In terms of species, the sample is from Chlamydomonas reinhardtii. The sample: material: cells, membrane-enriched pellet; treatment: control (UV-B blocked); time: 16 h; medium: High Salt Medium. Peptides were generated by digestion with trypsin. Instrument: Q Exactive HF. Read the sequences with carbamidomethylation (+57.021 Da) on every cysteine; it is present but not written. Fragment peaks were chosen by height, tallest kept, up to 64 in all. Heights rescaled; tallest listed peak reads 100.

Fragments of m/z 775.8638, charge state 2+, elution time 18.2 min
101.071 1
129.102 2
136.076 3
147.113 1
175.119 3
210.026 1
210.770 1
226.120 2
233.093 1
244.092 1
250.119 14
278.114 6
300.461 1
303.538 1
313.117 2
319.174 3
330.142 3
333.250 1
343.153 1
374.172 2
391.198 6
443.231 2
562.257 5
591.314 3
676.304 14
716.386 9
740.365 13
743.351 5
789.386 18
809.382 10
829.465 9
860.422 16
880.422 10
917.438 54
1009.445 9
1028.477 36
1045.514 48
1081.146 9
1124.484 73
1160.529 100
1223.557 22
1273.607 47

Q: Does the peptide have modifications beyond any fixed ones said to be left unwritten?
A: No, none to report.

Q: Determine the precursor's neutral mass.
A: The expression (m/z − 1.00728) × 2 evaluates to 1549.713 Da.

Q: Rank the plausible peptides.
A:
1. NYLDQGALNNESGR	99%

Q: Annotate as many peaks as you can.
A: 175.119 [y1] | 319.174 [y3] | 562.257 [y5] | 676.304 [y6] | 789.386 [y7] | 860.422 [y8] | 917.438 [y9] | 1045.514 [y10] | 1160.529 [y11] | 1273.607 [y12] | 278.114 [b2] | 391.198 [b3] | 1028.477 [y10-17] | 374.172 [b3-17] | 250.119 [a2] | 244.092 [int. DQ] | 101.071 [Q immonium] | 136.076 [Y immonium]

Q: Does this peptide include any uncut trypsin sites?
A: None.

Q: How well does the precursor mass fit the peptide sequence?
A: That is an error of +0.6 ppm, since the calculated m/z is 775.8633.

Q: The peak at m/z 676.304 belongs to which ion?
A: The signal at m/z 676.304 is annotated y6: the last 6 residues (NNESGR), charge 1+.